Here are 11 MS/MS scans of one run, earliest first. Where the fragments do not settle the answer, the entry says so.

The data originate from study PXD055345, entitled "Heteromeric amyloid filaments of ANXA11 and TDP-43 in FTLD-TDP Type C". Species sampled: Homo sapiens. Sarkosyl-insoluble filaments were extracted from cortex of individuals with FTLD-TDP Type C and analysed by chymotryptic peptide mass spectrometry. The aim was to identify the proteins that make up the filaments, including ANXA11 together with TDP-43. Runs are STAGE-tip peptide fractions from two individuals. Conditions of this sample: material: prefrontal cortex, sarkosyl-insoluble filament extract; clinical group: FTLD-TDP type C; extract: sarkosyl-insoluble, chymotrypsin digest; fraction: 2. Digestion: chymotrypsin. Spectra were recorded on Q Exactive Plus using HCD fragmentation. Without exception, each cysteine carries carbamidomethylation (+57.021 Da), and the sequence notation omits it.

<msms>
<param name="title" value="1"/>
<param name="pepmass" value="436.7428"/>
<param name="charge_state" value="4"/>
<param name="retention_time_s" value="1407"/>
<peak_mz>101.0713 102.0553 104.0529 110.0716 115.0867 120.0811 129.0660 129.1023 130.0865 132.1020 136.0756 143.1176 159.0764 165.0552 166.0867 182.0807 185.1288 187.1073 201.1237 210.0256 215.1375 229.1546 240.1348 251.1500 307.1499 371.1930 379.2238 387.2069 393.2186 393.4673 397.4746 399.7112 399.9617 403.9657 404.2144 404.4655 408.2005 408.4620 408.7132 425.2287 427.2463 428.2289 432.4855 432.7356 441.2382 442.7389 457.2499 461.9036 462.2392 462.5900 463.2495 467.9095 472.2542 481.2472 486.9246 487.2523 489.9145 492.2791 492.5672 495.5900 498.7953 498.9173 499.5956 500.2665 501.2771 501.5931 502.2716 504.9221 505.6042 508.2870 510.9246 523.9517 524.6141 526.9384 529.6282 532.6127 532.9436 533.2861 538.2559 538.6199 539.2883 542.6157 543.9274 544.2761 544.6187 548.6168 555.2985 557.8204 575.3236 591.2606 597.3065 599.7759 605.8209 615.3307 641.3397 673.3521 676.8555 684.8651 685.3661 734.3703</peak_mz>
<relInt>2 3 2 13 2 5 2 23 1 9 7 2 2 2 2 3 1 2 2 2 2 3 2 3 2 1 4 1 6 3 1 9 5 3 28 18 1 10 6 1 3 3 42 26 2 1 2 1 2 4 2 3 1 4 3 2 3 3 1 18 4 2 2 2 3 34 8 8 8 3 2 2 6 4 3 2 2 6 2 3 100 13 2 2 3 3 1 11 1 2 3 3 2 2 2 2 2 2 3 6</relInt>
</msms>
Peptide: KTERDVSVRQRAADL, probability 95%
Modifications: none
Precursor error: +1.9 ppm
Residues whose order the peaks leave open: V8-R9, Q10-D14
Ion assignments: y14+++ (539.2883), parent-NH3++++ (432.4855), parent-NH3++++ 13C (432.7356), y10++ (557.8204), b7-H2O++ (399.7112), y1+ (132.1020), y13+++ (505.6042), b7++ (408.7132), y12+++ (462.5900), imm(E) (102.0553), y9++ (508.2870), y6+ (673.3521), b5-NH3++ (307.1499), imm(Q) (101.0713), y11++ (615.3307), y12-NH3++ (684.8651), y4-H2O+ (371.1930)

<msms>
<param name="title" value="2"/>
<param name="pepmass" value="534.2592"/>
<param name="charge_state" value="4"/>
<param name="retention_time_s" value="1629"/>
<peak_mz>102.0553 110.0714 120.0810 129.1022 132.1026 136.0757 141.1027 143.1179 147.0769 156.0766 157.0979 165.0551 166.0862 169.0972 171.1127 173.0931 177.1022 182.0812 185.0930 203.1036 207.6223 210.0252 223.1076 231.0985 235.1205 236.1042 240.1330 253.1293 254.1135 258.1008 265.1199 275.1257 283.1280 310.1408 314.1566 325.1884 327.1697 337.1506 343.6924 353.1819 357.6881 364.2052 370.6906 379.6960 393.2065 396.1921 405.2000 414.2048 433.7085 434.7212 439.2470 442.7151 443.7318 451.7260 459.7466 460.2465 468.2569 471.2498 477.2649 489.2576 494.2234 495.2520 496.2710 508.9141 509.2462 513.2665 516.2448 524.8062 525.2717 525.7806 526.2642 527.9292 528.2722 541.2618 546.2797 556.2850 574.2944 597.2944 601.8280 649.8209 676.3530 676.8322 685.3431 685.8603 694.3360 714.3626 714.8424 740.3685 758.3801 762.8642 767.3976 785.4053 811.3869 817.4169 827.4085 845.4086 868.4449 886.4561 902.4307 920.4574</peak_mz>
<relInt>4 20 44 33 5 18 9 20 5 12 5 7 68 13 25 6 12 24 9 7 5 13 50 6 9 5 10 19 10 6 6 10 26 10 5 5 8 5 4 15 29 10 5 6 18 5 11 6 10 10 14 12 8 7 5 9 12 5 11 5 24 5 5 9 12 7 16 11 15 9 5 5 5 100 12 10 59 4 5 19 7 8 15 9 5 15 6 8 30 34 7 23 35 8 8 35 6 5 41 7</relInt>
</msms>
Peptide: not identified
A peptide near this m/z would explain some peaks: SRVSGSPSSGF [z=2] - y1+ (166.0862), y2+ (223.1076), y3+ (310.1408), y5+ (494.2234), b6+ (574.2944), b8+ (758.3801), b9+ (845.4086), b10+ (902.4307)

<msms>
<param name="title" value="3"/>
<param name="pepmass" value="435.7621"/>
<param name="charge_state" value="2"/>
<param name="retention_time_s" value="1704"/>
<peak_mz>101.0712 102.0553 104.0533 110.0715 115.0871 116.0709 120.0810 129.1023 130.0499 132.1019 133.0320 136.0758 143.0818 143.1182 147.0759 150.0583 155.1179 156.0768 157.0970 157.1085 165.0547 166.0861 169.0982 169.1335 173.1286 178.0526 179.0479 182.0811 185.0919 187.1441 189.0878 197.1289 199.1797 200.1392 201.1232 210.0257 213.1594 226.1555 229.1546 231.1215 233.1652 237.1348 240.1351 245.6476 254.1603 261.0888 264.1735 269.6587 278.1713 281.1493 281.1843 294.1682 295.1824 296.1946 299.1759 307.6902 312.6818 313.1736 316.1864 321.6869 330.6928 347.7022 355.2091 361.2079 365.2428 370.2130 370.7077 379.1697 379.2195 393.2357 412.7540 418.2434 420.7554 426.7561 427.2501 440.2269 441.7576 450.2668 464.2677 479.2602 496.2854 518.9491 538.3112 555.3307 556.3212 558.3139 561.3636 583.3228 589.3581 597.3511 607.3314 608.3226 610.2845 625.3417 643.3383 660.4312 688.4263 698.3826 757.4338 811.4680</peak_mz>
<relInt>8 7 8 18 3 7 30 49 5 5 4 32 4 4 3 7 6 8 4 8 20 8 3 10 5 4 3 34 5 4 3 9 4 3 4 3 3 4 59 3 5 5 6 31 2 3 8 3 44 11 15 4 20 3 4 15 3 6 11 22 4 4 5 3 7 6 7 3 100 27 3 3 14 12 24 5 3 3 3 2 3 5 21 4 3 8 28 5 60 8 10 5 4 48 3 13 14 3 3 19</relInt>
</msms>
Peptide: RRIESPL, probability 45%
Ion assignments: y2+ (229.1546), b5-NH3+ (625.3417), b4++ (278.1713), parent-NH3++ (427.2501), b5++ (321.6869), b4-NH3+ (538.3112), parent-H2O++ (426.7561), y3+ (316.1864), y5+ (558.3139), imm(E) (102.0553), b5-NH3++ (313.1736), b6++ (370.2130), y1+ (132.1019), b4+ (555.3307), b5-H2O++ (312.6818), b6-H2O++ (361.2079), b4-NH3++ (269.6587)

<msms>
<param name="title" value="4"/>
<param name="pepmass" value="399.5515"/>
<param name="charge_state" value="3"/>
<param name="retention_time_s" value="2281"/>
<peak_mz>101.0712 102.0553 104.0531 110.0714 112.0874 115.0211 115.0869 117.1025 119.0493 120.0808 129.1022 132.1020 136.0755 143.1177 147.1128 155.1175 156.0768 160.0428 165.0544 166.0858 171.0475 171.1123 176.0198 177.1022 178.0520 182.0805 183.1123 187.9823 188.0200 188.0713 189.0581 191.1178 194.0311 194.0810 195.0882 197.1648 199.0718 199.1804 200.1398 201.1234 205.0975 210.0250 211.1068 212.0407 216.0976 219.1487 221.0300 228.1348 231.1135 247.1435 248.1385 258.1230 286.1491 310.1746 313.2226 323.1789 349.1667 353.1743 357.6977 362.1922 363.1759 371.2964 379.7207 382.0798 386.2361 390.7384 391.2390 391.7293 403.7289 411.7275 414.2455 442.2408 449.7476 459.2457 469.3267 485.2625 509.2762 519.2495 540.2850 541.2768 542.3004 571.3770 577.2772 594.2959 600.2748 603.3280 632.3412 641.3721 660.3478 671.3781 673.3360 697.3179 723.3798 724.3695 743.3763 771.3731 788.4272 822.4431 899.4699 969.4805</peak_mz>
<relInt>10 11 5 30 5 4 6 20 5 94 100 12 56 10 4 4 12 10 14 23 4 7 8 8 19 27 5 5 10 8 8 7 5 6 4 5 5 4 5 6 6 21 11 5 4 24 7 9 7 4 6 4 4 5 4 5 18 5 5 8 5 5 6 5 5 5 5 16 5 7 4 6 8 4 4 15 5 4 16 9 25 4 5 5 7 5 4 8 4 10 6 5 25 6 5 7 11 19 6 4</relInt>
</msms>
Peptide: unassigned

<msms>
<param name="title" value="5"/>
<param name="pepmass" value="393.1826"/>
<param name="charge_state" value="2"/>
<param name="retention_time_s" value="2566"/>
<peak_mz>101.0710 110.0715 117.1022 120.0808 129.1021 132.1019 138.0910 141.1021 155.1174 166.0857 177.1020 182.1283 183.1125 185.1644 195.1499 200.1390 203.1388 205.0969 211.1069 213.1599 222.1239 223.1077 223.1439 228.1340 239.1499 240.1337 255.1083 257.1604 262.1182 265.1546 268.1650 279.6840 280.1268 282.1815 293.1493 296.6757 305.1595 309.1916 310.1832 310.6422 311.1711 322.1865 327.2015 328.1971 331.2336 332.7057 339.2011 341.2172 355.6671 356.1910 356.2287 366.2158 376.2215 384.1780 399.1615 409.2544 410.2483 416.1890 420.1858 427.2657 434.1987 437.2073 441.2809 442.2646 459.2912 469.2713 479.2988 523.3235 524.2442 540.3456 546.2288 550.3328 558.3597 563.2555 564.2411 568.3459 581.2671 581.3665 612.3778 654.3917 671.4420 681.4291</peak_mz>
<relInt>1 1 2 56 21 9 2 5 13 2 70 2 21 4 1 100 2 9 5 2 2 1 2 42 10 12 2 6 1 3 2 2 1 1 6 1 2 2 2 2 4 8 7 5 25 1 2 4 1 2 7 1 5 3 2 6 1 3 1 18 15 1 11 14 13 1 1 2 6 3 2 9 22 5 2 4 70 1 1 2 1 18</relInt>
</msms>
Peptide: GFGSDRF, probability 85%
Modifications: none
Precursor error: +0.3 ppm
Residues whose order the peaks leave open: G1-F2, S4-D5
Ion assignments: a2+ (177.1020), y5+ (581.2671), imm(F) (120.0808), b2+ (205.0969), y2+ (322.1865), y4+ (524.2442), y5-H2O+ (563.2555), internal GSDR (416.1890), parent-H2O++ (384.1780), y5-NH3+ (564.2411), y2-NH3+ (305.1595), b6++ (310.6422), y1+ (166.0857), b3+ (262.1182), y3-NH3+ (420.1858), y6-H2O++ (355.6671)

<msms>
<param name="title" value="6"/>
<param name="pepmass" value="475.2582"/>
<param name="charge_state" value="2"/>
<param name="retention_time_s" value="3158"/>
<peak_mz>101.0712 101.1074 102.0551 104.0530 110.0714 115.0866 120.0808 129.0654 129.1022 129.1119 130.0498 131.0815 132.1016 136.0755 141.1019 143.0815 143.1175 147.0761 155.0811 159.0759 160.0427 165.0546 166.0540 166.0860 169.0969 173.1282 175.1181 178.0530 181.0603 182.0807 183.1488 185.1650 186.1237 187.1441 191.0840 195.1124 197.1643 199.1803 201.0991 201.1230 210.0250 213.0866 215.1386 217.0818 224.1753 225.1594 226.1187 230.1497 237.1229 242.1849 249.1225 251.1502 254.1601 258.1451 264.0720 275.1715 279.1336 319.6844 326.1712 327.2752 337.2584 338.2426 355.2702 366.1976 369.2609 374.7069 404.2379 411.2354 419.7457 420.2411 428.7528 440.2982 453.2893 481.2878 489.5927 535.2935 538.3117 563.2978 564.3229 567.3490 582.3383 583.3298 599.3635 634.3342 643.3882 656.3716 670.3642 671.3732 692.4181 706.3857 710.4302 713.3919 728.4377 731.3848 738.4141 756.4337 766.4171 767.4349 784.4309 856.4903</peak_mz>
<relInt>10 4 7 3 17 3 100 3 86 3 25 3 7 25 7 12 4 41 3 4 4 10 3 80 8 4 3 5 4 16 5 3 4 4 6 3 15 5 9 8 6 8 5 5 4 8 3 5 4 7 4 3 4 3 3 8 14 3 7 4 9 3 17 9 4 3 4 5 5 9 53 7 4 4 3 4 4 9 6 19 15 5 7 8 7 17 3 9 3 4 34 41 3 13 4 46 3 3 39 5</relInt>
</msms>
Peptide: RLVATDGAF, probability 75%
Ion assignments: imm(F) (120.0808), y1+ (166.0860), a8+ (756.4337), b7+ (713.3919), b8+ (784.4309), b6+ (656.3716), b4+ (440.2982), b3+ (369.2609), y2+ (237.1229), a1+ (129.1119), b6-H2O++ (319.6844), b8-H2O+ (766.4171)

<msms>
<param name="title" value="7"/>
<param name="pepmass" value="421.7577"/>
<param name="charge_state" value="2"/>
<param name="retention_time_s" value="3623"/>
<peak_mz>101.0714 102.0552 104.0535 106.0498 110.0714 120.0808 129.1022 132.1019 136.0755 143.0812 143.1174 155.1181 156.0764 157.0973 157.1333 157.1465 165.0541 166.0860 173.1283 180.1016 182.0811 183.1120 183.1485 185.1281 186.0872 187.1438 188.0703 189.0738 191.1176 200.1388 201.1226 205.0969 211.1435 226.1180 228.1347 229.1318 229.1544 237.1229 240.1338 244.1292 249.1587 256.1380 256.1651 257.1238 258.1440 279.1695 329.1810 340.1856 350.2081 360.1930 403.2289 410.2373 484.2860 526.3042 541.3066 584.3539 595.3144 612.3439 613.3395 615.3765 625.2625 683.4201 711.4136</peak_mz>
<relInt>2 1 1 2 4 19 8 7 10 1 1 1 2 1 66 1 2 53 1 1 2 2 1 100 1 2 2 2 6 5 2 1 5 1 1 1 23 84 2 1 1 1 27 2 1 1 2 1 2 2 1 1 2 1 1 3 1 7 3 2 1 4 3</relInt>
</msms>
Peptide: not identified

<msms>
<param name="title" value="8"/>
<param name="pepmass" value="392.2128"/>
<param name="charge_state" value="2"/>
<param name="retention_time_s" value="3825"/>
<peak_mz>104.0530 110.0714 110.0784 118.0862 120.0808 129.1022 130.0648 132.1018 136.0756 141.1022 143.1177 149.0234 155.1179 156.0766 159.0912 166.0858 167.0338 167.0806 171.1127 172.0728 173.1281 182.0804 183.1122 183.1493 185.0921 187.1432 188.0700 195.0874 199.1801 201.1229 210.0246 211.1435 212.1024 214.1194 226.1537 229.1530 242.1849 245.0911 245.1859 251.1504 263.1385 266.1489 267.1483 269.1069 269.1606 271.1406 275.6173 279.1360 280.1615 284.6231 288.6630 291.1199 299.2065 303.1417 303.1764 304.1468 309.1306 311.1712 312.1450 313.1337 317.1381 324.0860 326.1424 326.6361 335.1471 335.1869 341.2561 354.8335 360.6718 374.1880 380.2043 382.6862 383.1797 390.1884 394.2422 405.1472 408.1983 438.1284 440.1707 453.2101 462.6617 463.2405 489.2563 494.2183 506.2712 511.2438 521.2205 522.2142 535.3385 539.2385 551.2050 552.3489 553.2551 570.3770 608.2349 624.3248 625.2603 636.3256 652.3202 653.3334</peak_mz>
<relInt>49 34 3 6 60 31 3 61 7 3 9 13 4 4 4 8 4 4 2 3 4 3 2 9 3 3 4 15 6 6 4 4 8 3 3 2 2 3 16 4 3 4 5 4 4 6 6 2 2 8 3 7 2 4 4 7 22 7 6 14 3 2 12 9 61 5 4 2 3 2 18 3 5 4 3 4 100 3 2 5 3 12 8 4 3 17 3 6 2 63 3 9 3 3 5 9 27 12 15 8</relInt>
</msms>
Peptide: HGNVMLL, probability 85%
Modifications: none
Precursor error: +0.2 ppm
Residues whose order the peaks leave open: H1-G2
Ion assignments: b4+ (408.1983), b5+ (539.2385), y1+ (132.1018), imm(M) (104.0530), imm(H) (110.0714), b3+ (309.1306), a4+ (380.2043), a5+ (511.2438), y2+ (245.1859), b6+ (652.3202), b2+ (195.0874), a6+ (624.3248), b3-H2O+ (291.1199), internal GNV (271.1406), b5-NH3+ (522.2142), b4-H2O+ (390.1884)

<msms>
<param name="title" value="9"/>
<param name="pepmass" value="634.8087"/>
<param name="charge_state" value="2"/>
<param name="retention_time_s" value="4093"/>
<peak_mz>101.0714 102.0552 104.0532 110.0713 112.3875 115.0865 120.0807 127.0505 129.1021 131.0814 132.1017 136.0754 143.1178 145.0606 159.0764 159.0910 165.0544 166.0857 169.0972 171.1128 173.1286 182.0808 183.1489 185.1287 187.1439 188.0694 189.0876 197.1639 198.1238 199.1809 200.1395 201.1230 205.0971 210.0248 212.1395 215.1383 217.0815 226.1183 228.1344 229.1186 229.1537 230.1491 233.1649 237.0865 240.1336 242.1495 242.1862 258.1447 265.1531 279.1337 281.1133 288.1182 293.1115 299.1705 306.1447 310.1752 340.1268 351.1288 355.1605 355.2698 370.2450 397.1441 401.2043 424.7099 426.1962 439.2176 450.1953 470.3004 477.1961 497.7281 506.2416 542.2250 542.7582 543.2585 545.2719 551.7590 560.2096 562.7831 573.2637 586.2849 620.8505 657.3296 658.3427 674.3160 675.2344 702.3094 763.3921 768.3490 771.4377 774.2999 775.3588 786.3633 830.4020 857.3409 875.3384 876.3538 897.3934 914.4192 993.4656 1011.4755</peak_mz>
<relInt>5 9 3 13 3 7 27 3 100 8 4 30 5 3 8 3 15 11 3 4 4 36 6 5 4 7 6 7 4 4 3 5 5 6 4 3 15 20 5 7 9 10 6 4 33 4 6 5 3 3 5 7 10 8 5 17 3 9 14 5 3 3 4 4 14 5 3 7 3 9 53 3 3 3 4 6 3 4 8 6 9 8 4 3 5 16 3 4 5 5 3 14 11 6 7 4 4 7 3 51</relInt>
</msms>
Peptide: GSLPQEAFEKY, probability 99%
Modifications: none
Precursor error: -4.4 ppm
Residues whose order the peaks leave open: G1-S2, E6-A7
Ion assignments: y8++ (506.2416), y8+ (1011.4755), y1+ (182.0808), b3-H2O+ (240.1336), imm(Y) (136.0754), imm(F) (120.0807), y2+ (310.1752), internal PQEAFE (702.3094), internal PQEA (426.1962), y6+ (786.3633), internal PQE (355.1605), b8+ (830.4020), a3+ (230.1491), y8-NH3++ (497.7281), imm(E) (102.0552), internal PQEAF (573.2637), y7+ (914.4192), y4+ (586.2849), b3+ (258.1447), imm(Q) (101.0714), y3+ (439.2176), y7-NH3+ (897.3934), y9++ (562.7831), y6-H2O+ (768.3490), b2+ (145.0606), internal EAFE (477.1961), b2-H2O+ (127.0505), y8-H2O+ (993.4656)

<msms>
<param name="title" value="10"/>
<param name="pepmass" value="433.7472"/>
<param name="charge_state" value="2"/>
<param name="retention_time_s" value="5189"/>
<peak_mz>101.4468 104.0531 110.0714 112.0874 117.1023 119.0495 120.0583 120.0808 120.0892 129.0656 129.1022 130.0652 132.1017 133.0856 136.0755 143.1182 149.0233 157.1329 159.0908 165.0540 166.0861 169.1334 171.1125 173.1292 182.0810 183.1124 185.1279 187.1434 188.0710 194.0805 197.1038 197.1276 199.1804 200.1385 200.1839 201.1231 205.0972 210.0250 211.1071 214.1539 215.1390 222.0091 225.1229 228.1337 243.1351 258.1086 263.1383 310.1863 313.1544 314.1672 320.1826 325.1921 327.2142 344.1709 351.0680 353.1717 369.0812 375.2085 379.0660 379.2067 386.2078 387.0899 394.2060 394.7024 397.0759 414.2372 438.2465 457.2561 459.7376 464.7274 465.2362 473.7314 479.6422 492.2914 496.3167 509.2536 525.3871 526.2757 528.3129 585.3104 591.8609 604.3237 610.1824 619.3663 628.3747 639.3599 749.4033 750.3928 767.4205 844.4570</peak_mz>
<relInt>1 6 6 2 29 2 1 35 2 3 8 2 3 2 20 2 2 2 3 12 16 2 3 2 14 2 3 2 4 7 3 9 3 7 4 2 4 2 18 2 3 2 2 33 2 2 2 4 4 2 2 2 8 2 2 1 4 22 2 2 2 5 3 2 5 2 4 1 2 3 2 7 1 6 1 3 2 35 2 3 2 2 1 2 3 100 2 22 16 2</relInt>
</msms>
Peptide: VQIGRFF, probability 90%
Modifications: none
Precursor error: -1.4 ppm
Residues whose order the peaks leave open: G4-R5
Ion assignments: y5+ (639.3599), imm(F) (120.0808), y4+ (526.2757), b2+ (228.1337), y6-NH3+ (750.3928), b2-NH3+ (211.1071), y1+ (166.0861), y6+ (767.4205), internal IGR (327.2142), a2+ (200.1385), y2+ (313.1544), y4-NH3+ (509.2536), internal IG (171.1125), internal IG-CO (143.1182), y5++ (320.1826), imm(R-NH3) (112.0874)

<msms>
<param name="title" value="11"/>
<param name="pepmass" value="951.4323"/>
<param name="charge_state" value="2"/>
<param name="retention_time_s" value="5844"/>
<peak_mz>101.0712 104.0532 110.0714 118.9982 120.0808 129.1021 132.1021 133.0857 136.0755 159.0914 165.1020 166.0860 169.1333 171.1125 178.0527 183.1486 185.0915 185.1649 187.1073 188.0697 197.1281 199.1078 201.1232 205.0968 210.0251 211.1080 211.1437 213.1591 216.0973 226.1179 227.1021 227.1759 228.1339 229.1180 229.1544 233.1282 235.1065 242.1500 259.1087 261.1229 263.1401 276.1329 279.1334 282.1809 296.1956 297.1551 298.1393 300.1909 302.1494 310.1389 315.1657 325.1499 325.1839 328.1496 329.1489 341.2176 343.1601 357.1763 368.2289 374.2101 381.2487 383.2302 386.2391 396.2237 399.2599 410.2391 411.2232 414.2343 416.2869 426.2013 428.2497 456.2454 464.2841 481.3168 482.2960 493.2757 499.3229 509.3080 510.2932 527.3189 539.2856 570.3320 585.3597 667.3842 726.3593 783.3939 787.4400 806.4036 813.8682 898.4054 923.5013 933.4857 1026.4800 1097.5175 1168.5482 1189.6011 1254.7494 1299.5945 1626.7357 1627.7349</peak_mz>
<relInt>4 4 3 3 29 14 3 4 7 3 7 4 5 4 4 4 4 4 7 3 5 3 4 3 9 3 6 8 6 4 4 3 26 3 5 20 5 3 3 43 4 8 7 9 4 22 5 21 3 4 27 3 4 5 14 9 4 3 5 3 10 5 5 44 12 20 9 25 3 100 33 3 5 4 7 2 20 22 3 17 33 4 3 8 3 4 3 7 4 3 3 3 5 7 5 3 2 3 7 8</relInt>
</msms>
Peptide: FQPTEMAAQDFFQRW, probability 90%
Modifications: none
Precursor error: -3.5 ppm
Residues whose order the peaks leave open: F1-Q2, P3-E5, Q9-D10, F11-R14
Ion assignments: imm(F) (120.0808), y13+ 13C (1627.7349), b2+ (276.1329), y13+ (1626.7357), y8+ (1097.5175), y9+ (1168.5482), y7+ (1026.4800), imm(Q) (101.0712), imm(M) (104.0532), y5+ (783.3939), y13++ (813.8682), imm(W) (159.0914), y10+ (1299.5945), b2-NH3+ (259.1087), y1+ (205.0968)